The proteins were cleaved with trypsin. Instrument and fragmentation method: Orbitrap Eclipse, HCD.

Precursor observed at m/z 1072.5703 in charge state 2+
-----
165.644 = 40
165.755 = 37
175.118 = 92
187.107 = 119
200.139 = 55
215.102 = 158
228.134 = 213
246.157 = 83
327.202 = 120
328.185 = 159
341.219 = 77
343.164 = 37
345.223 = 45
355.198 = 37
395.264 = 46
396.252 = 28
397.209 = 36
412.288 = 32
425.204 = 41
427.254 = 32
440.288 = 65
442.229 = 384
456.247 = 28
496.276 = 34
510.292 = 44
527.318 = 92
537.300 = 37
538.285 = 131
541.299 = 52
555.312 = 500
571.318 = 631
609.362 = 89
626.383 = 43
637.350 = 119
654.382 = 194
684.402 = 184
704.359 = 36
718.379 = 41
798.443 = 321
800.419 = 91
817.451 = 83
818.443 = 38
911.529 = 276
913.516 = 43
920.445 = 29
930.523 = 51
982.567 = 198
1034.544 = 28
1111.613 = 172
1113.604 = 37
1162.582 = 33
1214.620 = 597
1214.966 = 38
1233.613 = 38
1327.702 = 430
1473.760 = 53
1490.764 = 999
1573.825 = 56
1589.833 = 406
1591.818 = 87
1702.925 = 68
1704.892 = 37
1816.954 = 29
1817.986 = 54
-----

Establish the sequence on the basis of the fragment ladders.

With m/z 1072.5703 and charge 2+, the precursor has a neutral mass of 2143.126 Da.

y fragments, read from the C-terminus, starting with one water and one proton (19.018):
y1 175.118: +156.100 = R
y2 246.157: +71.039 = A
y3 345.223: +99.066 = V
y5 571.318: +226.095 = a gap that may be E + P (this step gives no order)
y6 684.402: +113.084 = L/I
y7 798.443: +114.041 = N
y8 911.529: +113.086 = L/I
y9 982.567: +71.038 = A
y10 1111.613: +129.046 = E
y11 1214.620: +103.007 = C
y12 1327.702: +113.082 = L/I
y13 1490.764: +163.062 = Y
y14 1589.833: +99.069 = V
y15 1702.925: +113.092 = L/I
y16 1816.954: +114.029 = N
Beyond the last y ion, up to the whole peptide (MH+): 327.18 = an unread stretch

b ions in order from the N-terminus, measured from a proton (1.007):
b2 215.102: +214.095 = a gap that may be D + V (this step gives no order)
b3 328.185: +113.083 = L/I
b4 442.229: +114.044 = N
b5 555.312: +113.083 = L/I
b6 654.382: +99.070 = V
b7 817.451: +163.069 = Y
b8 930.523: +113.072 = L/I
b(n) 1162.582: +232.059 = an unread stretch
b(n) 1233.613: +71.031 = A
b(n) 1573.825: +340.212 = an unread stretch

Partial sequence: <gap 214.095>LNLVYLCEALNL<gap 226.095>VAR. Mass does not tell L from I, so L stands for either.

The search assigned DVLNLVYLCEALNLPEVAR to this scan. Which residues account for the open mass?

214.095 = DV (calculated 214.095)
226.095 = PE (calculated 226.095)
Total: 2143.135 Da calculated, 2143.126 Da from the precursor.

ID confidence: 99%
Ion assignments: {"175.12": "y1+", "187.11": "a2+", "200.14": "int. LN-CO", "215.10": "b2+", "228.13": "int. LN", "246.16": "y2+", "327.20": "int. VLN", "328.19": "b3+", "341.22": "int. LNL", "345.22": "y3+", "397.21": "int. PEVA", "425.20": "b4-NH3+", "440.29": "int. VLNL", "442.23": "b4+", "527.32": "a5+", "537.30": "b5-H2O+", "538.29": "b5-NH3+", "555.31": "b5+", "571.32": "y5+", "626.38": "a6+", "637.35": "b6-NH3+", "654.38": "b6+", "684.40": "y6+", "798.44": "y7+", "800.42": "b7-NH3+", "817.45": "b7+", "911.53": "y8+", "930.52": "b8+", "982.57": "y9+", "1111.61": "y10+", "1162.58": "b10+", "1214.62": "y11+", "1233.61": "b11+", "1327.70": "y12+", "1490.76": "y13+", "1573.83": "b14+", "1589.83": "y14+", "1702.93": "y15+", "1816.95": "y16+"}